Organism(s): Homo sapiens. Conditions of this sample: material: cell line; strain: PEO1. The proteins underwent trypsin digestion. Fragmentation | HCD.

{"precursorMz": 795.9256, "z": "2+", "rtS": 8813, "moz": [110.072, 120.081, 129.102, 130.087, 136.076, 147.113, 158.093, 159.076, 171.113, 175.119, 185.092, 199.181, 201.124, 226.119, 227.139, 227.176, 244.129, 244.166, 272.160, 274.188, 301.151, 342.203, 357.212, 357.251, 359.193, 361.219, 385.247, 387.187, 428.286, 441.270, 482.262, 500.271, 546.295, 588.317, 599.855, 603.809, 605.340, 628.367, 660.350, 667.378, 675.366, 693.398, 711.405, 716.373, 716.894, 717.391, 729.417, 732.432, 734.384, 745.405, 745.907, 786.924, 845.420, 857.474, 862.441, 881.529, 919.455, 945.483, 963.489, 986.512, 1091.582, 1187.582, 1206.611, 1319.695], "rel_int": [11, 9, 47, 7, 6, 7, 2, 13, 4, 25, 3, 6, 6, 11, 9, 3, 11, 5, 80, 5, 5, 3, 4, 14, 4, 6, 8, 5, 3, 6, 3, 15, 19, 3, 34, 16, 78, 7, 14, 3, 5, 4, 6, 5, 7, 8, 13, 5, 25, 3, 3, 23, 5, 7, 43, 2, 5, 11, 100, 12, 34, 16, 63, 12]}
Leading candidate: TGLIDKTQEPFSVR
Confidence: near certain
Modifications: none
Monoisotopic mass: 1589.8413 Da
Matched intensity: 78%
Cleavages seen: 12 of 13
Protein match: mRNA-capping enzyme (RNGTT, O60942)
Position in protein: 398-411
Species: Homo sapiens
What each peak is:
y(8): 963.489
b(3): 272.160
y(5): 605.340
y(10): 1206.611
y(7): 862.441
y(9): 1091.582
y(6): 734.384
y(1): 175.119
precursor-H2O++: 786.924
y(9)++: 546.295
y(10)++: 603.809
b(5): 500.271
a(4): 357.251
y(11)++: 660.350
b(2): 159.076
b(7): 729.417
y(11): 1319.695
b(9): 986.512
y(8)-H2O: 945.483
internal-DK: 244.129
immonium F: 120.081
b(4): 385.247
y(12)++ isotope: 717.391
y(12)++: 716.894
b(6): 628.367
b(8): 857.474
y(3): 361.219
internal-LI-CO: 199.181
b(7)-H2O: 711.405
y(7)-NH3: 845.420
y(6)-H2O: 716.373
y(2): 274.188
a(3): 244.166
internal-GL: 171.113
internal-IDK: 357.212
internal-LI: 227.176
y(13)++ isotope: 745.907
b(5)-H2O: 482.262
y(5)-NH3: 588.317
internal-LID: 342.203
y(13)++: 745.405
y(1)-NH3: 158.093